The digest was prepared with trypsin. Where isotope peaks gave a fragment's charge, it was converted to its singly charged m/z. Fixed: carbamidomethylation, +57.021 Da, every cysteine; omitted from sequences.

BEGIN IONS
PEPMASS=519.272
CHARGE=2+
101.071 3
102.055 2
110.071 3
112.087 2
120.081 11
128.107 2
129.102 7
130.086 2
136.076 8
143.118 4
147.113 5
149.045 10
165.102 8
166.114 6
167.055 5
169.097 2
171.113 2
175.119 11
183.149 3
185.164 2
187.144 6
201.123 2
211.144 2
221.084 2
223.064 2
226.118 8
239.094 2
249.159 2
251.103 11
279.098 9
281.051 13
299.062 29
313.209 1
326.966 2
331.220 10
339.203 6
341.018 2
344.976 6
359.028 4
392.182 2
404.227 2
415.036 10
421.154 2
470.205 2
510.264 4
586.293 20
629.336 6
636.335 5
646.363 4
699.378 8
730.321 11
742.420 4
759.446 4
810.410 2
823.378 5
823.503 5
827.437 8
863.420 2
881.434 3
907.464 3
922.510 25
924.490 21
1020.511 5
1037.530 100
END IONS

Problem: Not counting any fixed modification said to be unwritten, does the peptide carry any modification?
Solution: Negative.

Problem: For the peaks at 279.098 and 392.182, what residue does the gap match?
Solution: Gap 113.084: leucine or isoleucine (L/I), residue mass 113.084.

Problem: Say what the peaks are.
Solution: 1037.53 [parent], 922.51 [y7], 251.10 [a2], 175.12 [y1], 331.22 [y2], 279.10 [b2], 136.08 [immonium Y], 629.34 [y5-17], 742.42 [y6-17], 646.36 [y5], 759.45 [y6], 510.26 [parent-18(2+)], 392.18 [b3], 112.09 [immonium R-17], 863.42 [b7], 313.21 [y2-18]

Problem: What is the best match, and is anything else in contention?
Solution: DYLSLDRR - 99%